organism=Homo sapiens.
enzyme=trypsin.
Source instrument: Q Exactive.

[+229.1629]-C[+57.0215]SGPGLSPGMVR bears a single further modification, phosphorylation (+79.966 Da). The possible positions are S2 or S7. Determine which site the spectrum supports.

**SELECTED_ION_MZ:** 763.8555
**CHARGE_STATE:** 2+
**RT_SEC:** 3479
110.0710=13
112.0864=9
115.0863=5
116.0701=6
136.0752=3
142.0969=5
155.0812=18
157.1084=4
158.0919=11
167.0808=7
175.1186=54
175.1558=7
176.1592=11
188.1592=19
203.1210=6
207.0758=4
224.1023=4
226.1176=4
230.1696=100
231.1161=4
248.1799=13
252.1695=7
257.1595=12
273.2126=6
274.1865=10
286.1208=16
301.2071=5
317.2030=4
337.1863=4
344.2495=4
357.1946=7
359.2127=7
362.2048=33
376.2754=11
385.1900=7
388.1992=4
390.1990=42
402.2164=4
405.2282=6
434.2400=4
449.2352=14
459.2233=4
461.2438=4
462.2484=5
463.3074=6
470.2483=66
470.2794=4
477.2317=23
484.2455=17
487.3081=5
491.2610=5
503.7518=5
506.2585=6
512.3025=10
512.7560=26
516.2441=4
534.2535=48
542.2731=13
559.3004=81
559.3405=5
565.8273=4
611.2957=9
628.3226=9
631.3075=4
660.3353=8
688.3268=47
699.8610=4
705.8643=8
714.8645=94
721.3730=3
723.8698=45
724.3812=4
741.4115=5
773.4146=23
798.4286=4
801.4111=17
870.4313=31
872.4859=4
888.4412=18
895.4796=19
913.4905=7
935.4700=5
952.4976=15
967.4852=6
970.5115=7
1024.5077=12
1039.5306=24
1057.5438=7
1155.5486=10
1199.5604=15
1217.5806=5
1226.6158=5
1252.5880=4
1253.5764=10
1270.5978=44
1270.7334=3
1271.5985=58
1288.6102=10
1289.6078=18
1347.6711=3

S7 bears the modification, and the peptide is [+229.1629]-C[+57.0215]SGPGLS[+79.9663]PGMVR. What is seen for b2 at 477.2317, b3 at 534.2535 and b5 at 688.3268 fits S7 and does not fit S2.

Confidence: 99%
Labelled peaks: 175.1186 y1, 274.1865 y2, 405.2282 y3, 462.2484 y4, 559.3004 y5, 390.1990 b1, 477.2317 b2, 534.2535 b3, 631.3075 b4, 688.3268 b5, 801.4111 b6, 157.1084 y1-H2O, 158.0919 y1-NH3, 257.1595 y2-NH3, 388.1992 y3-NH3, 542.2731 y5-NH3, 628.3226 y6-H3PO4, 741.4115 y7-H3PO4, 798.4286 y8-H3PO4, 895.4796 y9-H3PO4, 952.4976 y10-H3PO4, 1039.5306 y11-H3PO4, 459.2233 b2-H2O, 516.2441 b3-H2O, 870.4313 b7-H3PO4, 967.4852 b8-H3PO4, 1024.5077 b9-H3PO4, 1155.5486 b10-H3PO4, 362.2048 a1, 449.2352 a2, 506.2585 a3, 660.3353 a5, 773.4146 a6, 714.8645 p-H3PO4^2, 155.0812 int(GP), 203.1210 int(MV-CO), 231.1161 int(MV), 286.1208 int(PGM), 385.1900 int(PGMV), 112.0864 imm. R-NH3, 230.1696 intact tag